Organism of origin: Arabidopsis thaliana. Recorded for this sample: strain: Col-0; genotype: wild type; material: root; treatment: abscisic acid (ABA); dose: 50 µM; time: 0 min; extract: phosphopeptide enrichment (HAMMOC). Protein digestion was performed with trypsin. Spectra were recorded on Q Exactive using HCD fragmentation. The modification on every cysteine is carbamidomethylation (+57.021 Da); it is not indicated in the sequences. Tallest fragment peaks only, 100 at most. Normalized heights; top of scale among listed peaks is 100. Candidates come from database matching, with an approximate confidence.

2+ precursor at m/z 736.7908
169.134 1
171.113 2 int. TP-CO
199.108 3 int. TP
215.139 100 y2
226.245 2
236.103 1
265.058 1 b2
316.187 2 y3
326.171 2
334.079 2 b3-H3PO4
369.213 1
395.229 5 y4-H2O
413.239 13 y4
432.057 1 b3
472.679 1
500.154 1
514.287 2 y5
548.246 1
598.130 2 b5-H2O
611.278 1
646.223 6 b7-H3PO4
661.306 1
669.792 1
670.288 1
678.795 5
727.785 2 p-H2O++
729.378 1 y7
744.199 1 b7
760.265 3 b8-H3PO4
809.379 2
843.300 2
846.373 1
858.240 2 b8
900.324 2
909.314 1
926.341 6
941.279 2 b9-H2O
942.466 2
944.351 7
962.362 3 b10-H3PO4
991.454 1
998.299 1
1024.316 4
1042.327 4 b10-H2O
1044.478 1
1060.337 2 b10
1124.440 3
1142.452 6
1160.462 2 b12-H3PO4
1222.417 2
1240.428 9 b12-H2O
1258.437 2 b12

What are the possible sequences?
S[Phospho]PS[Phospho]PSGANTTPTPV
Estimated confidence: 0.98
Alternatives: nothing close

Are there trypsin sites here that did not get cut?
There are none.

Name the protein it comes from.
Ammonium transporter 1 member 1 (AMT1-1, P54144), residues 488 to 501.

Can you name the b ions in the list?
b2, b3, b7, b8, b10 and b12.